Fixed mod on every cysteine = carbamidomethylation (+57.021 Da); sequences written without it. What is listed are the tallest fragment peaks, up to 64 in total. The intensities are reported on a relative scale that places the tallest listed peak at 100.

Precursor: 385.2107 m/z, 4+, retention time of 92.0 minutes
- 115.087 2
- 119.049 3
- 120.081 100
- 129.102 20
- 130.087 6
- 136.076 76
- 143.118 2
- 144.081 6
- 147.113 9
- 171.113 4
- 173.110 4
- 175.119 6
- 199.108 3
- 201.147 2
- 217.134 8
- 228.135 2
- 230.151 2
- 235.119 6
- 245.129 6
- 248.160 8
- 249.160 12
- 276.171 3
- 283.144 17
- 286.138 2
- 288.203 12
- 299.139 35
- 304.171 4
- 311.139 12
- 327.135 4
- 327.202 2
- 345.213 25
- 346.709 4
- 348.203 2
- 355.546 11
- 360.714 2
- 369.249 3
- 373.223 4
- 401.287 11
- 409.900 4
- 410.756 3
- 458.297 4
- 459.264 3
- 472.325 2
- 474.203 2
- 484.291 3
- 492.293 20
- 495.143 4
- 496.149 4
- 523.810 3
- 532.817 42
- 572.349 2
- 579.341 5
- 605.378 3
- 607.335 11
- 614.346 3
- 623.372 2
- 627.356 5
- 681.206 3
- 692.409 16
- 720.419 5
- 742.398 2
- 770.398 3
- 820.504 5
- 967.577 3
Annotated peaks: 120.081 -> immonium F | 129.102 -> y1-H2O | 130.087 -> y1-NH3 | 136.076 -> immonium Y | 147.113 -> y1 | 171.113 -> internal PT-CO | 173.110 -> y3++ | 199.108 -> internal PT | 217.134 -> internal PF-CO | 230.151 -> y2-H2O | 235.119 -> internal PH | 245.129 -> internal PF | 248.160 -> y2 | 276.171 -> internal FK | 283.144 -> a2 | 299.139 -> internal YY-CO | 311.139 -> b2 | 327.135 -> internal YY | 327.202 -> y3-H2O | 345.213 -> y3 | 346.709 -> y6++ | 348.203 -> internal PHL | 355.546 -> y9+++ | 373.223 -> internal PFK | 409.900 -> y10+++ | 410.756 -> y7++ | 458.297 -> y4 | 474.203 -> b3 | 484.291 -> y8++ | 523.810 -> y9-H2O++ | 532.817 -> y9++ | 607.335 -> internal PFKPH | 614.346 -> y10++ | 692.409 -> y6 | 720.419 -> internal PFKPHL | 820.504 -> y7 | 967.577 -> y8
Possible identities: {"FYYPFKPHLPTK": "firm"}
PTMs: none | Cleavages seen: 9 of 11 | From protein: Bis(monoacylglycero)phosphate synthase CLN5 (CLN5, O75503) | Stretches of unproven order: F1-Y2, P7-H8

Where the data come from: Species sampled: Homo sapiens. Experimental condition: material: glioblastoma cell line cells. Method used for fragmentation: HCD.